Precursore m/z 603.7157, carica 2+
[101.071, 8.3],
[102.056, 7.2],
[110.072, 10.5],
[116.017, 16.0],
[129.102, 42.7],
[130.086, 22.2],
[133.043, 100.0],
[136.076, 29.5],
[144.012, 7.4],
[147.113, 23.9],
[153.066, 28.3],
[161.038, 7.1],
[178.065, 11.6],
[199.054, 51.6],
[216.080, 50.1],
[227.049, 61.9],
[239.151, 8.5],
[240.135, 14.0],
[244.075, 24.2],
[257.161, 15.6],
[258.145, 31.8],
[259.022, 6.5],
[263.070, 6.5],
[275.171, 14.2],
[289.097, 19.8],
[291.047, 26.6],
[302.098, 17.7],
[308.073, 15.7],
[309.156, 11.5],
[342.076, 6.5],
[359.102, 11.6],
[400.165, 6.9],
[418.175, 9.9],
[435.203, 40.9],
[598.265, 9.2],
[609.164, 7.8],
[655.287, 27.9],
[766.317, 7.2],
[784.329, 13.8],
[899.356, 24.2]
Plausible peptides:
1) C[Carbamidomethyl]M[Oxidation]DEGYC[Carbamidomethyl]QK	very high, 99%
Modified residues: carbamidomethylation on C1, oxidation on M2 and carbamidomethylation on C7
Molecular formula: C46H71N13O19S3
Theoretical neutral mass: 1205.4151 Da
Precursor error: +1.4 ppm
Backbone bonds with an ion: 7 of 8
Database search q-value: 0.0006
Protein: Progranulin (Grn, P23785)
Species: Rattus norvegicus
Precursor neutral mass: 1205.417 Da
Ion assignments: a1 = 133.043; y1-H2O = 129.102; y3 = 435.203; y2-NH3 = 258.145; immonium Y = 136.076; y5 = 655.287; b2-CH4SO = 244.075; y7 = 899.356; y1 = 147.113; y1-NH3 = 130.086; int C[Carbamidomethyl]Q = 289.097; int DEG = 302.098; b2 = 308.073; y2-H2O = 257.161; y2 = 275.171; y6 = 784.329; b3-CH4SO = 359.102; y3-NH3 = 418.175; y4 = 598.265; immonium Q = 101.071; b5 = 609.164; y6-H2O = 766.317; immonium E = 102.056; int M[Oxidation]D = 263.070

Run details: Taxonomy: Rattus norvegicus. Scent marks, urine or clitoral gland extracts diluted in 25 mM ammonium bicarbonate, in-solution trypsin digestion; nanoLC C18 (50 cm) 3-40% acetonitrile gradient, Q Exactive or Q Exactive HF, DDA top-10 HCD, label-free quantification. Sample details: method: nanoLC-MS/MS, data-dependent acquisition, label-free. Proteins were cut into peptides with trypsin.